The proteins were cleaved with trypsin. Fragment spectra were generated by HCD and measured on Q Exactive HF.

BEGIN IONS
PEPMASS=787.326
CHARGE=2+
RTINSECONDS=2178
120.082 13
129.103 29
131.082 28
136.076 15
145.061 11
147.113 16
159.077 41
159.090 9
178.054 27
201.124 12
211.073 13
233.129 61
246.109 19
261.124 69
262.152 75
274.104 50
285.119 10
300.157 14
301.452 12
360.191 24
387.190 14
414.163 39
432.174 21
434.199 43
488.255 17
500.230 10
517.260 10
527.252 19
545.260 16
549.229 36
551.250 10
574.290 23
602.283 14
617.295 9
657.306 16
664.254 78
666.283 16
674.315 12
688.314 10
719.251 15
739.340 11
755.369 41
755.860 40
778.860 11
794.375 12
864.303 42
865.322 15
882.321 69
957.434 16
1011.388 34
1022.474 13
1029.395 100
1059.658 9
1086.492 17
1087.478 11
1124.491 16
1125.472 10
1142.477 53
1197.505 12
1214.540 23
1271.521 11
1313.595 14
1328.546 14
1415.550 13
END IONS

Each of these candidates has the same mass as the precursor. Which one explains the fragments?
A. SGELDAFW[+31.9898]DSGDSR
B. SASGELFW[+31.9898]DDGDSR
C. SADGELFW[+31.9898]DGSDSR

B
b and y ions matched in the spectrum: 5 for A, 13 for B and 4 for C.

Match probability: 90%
Peak assignments:
m/z 262.152: y2
m/z 434.199: y4
m/z 549.229: y5
m/z 664.254: y6
m/z 882.321: y7
m/z 1029.395: y8
m/z 1142.477: y9
m/z 1271.521: y10
m/z 1328.546: y11
m/z 159.077: b2
m/z 246.109: b3
m/z 432.174: b5
m/z 545.260: b6
m/z 1011.388: y8-H2O
m/z 285.119: b4-H2O
m/z 414.163: b5-H2O
m/z 527.252: b6-H2O
m/z 674.315: b7-H2O
m/z 131.082: a2
m/z 517.260: a6
m/z 145.061: internal SG
m/z 274.104: internal SGE
m/z 300.157: internal GEL
m/z 387.190: internal SGEL
m/z 120.082: immonium F
m/z 159.090: immonium W